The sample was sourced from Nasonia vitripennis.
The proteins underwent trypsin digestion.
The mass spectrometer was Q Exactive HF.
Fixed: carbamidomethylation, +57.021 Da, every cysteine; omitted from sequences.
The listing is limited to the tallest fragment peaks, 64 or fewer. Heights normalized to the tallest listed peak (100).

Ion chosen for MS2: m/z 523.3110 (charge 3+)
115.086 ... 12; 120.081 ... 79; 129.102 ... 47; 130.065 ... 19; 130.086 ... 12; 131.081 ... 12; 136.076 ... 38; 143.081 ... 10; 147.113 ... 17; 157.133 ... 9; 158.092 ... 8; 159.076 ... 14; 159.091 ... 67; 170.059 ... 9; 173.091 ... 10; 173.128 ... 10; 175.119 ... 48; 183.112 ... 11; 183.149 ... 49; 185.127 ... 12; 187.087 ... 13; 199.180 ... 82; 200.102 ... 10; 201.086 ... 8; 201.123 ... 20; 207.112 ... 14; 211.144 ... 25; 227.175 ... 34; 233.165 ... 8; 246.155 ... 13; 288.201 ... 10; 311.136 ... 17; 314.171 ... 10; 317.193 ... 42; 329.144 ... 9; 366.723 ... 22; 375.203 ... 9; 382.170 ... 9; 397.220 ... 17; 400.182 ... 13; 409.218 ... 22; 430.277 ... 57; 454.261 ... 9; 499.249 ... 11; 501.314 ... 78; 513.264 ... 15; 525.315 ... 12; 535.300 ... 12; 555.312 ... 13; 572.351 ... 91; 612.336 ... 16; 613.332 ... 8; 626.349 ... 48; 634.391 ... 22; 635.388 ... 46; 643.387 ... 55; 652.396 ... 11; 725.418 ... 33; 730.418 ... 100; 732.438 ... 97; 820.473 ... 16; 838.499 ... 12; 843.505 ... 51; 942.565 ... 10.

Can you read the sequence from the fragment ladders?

Since the precursor at m/z 523.3110 has charge 3+, its neutral mass is 1566.911 Da.

In the y series, reading runs from the C-terminus and begins at water plus a proton (19.018):
y1 175.119: +156.101 = R
y2 246.155: +71.036 = A
y3 317.193: +71.038 = A
y4 430.277: +113.084 = L/I
y5 501.314: +71.037 = A
y6 572.351: +71.037 = A
y7 643.387: +71.036 = A
y8 730.418: +87.031 = S
y9 843.505: +113.087 = L/I
y10 942.565: +99.060 = V
Subtract the last y ion from the whole peptide (MH+): 625.35 = a gap of unknown composition

b series | from N-terminus | start H+ (1.007):
b2 227.175: +226.168 = perhaps L/I + L/I
b ion 555.312: +328.137 = a gap of unknown composition
b ion 626.349: +71.037 = A
b ion 725.418: +99.069 = V
b ion 838.499: +113.081 = L/I

These steps get as far as <gap 226.168><gap 328.137>AVLSAAALAAR, leaving the gaps open. Mass does not tell L from I, so L stands for either.

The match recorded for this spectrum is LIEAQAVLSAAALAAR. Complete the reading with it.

The gap of 226.168 is LI, calculated 226.168.
The gap of 328.137 is EAQ, calculated 328.138.
Its calculated mass is 1566.909 Da, and the precursor gives 1566.911.

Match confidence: 0.99
Ion assignments:
730.418 → y8
572.351 → y6
199.180 → a2
501.314 → y5
430.277 → y4
643.387 → y7
843.505 → y9
626.349 → b6
175.119 → y1
317.193 → y3
227.175 → b2
725.418 → b7
201.123 → internal-LS
311.136 → internal-EAQ-H2O
159.076 → internal-SA
555.312 → b5
246.155 → y2
400.182 → internal-EAQA
838.499 → b8
131.081 → internal-SA-CO
115.086 → internal-AA-CO
185.127 → internal-AL
183.112 → internal-LS-H2O
942.565 → y10
200.102 → internal-AQ
143.081 → internal-AA
173.128 → internal-LS-CO
157.133 → internal-AL-CO
329.144 → internal-EAQ
158.092 → y1-NH3
Another precursor seems to contribute: EALKPIWPIISFR, 3+, precursor 523.98. Ions: b2 201.086, b3 314.171, y3 409.218, y5 635.388, y6 732.438